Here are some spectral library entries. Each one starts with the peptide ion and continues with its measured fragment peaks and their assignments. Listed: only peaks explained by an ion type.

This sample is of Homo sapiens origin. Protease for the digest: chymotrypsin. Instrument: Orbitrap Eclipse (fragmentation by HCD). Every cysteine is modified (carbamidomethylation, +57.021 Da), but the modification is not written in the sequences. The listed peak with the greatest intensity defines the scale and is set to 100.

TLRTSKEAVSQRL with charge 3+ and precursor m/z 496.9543
187.1439	23	a2
215.1391	7	b2
345.1764	6	internal-SKE
371.2416	6	b3
399.7271	24	b7-H2O(2+)
408.7325	35	b7(2+)
416.2640	11	y3
444.2519	26	b8(2+)
472.2878	13	b4
473.2830	14	internal-RTSK
491.2837	9	parent-NH3(3+)
503.2943	100	y4
531.3247	6	a5
541.3101	6	b5-H2O
559.3192	22	b5
602.3624	53	y5
673.4009	55	y6
687.4158	34	b6
802.4427	23	y7
816.4579	8	b7
Assignment confidence: 0.99

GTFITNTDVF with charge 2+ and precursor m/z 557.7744
120.0808	100	F immonium
166.0863	87	y1
265.1545	5	y2
288.1340	22	b3-H2O
306.1454	10	b3
331.1248	7	internal-NTD
391.2349	6	a4
419.2305	6	b4
432.1733	14	internal-TNTD
520.2763	6	b5
Assignment confidence: 0.99